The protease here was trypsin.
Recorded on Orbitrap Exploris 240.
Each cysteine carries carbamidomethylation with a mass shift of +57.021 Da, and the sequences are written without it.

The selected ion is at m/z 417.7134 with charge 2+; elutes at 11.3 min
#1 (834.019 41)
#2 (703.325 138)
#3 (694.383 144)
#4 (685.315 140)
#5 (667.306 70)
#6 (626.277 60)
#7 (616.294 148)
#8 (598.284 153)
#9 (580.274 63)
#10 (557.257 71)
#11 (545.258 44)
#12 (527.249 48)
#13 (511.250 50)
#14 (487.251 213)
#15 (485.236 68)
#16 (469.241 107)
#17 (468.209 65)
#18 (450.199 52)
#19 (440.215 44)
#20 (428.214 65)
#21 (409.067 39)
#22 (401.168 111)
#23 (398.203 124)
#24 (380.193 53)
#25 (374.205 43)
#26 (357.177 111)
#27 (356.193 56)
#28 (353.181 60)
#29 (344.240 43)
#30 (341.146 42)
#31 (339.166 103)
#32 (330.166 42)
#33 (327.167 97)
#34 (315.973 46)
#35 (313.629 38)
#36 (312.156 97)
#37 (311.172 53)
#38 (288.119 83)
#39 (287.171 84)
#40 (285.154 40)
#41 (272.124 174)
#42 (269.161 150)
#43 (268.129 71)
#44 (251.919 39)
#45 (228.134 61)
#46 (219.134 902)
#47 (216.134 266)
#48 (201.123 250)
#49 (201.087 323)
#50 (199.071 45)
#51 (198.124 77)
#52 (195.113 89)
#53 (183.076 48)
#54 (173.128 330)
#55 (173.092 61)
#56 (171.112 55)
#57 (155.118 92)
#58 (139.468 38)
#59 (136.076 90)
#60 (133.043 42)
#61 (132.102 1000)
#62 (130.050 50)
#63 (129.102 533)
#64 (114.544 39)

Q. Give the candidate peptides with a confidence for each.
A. SKAEAESL (almost certain)

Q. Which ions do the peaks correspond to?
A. y1 (132.102) | y2 (219.134) | b2 (216.134) | b3 (287.171) | b5 (487.251) | b6 (616.294) | b7 (703.325) | y2-H2O (201.123) | y3-H2O (330.166) | b2-H2O (198.124) | b3-H2O (269.161) | b4-H2O (398.203) | b5-H2O (469.241) | b6-H2O (598.284) | b7-H2O (685.315) | int(AE-CO) (173.092) | int(AE-H2O) (183.076) | int(AE) (201.087) | int(AEA) (272.124) | int(AES) (288.119) | int(AEAE) (401.168)

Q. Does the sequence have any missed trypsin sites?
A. 1 found, after K2.

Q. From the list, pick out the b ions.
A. b2, b3, b5, b6 and b7.